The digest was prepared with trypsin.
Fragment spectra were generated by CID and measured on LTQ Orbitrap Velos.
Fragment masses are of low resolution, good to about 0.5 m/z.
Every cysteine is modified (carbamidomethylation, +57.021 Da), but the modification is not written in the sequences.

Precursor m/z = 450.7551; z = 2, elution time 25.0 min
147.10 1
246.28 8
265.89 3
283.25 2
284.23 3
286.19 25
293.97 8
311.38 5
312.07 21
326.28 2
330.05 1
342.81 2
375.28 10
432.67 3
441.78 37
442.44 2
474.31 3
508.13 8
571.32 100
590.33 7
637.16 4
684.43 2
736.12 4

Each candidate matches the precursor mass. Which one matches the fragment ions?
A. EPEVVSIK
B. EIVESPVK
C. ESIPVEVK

Selected: C, ESIPVEVK. Matched b and y ions: 1 for A, 4 for B and 9 for C.

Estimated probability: 99%
Assigned peaks: 147.10 y(1) | 246.28 y(2) | 286.19 y(5)++ | 312.07 b(3)-H2O | 375.28 y(3) | 441.78 parent-H2O++ | 474.31 y(4) | 508.13 b(5)-H2O | 571.32 y(5)